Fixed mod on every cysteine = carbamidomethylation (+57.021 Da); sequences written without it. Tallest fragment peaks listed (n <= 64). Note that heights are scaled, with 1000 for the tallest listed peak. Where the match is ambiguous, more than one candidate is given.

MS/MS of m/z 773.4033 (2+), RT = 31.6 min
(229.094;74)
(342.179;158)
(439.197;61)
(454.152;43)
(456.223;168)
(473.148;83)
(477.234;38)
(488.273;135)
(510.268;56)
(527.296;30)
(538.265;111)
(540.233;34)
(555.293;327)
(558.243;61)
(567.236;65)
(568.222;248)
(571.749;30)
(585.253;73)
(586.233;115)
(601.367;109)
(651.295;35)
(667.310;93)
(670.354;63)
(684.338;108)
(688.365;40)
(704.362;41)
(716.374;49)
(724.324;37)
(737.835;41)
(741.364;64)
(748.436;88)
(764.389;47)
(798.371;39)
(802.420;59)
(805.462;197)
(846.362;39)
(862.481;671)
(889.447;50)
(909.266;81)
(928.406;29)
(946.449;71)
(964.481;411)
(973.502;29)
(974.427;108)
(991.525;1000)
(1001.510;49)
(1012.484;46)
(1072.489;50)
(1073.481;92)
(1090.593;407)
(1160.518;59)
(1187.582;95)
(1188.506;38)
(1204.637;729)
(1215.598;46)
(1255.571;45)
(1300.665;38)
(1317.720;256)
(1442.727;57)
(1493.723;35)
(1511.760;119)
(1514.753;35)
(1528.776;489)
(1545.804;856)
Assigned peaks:
m/z 601.367: y5
m/z 748.436: y6
m/z 805.462: y7
m/z 862.481: y8
m/z 991.525: y9
m/z 1090.593: y10
m/z 1204.637: y11
m/z 1317.720: y12
m/z 716.374: y13^2
m/z 229.094: b2
m/z 342.179: b3
m/z 456.223: b4
m/z 555.293: b5
m/z 684.338: b6
m/z 741.364: b7
m/z 798.371: b8
m/z 1187.582: b11
m/z 1300.665: b12
m/z 973.502: y9-18
m/z 439.197: b4-17
m/z 538.265: b5-17
m/z 667.310: b6-17
m/z 724.324: b7-17
m/z 928.406: b9-17
m/z 527.296: a5
m/z 764.389: parent-18^2
m/z 1545.804: parent
Putative peptide: NNINVEGGFIEIAR - 99%
Precursor error: -1.7 ppm; From protein: Ras-related protein Rab-1 (AM587_10017679, W2GLB2); Neutral mass: 1544.792 Da

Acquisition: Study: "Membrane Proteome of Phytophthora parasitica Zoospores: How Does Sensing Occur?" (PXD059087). Organism: Phytophthora nicotianae. Experimental condition: material: zoospore flagella membrane fraction; time: zoospore stage; medium: V8 liquid medium, then 2% water agar for 7 days, zoospores released in water; extract: membrane-enriched (Mem-PER), SDS-PAGE gel band in-gel tryptic digest. The peptides come from proteins digested with trypsin. Mass spectrometer: timsTOF Pro.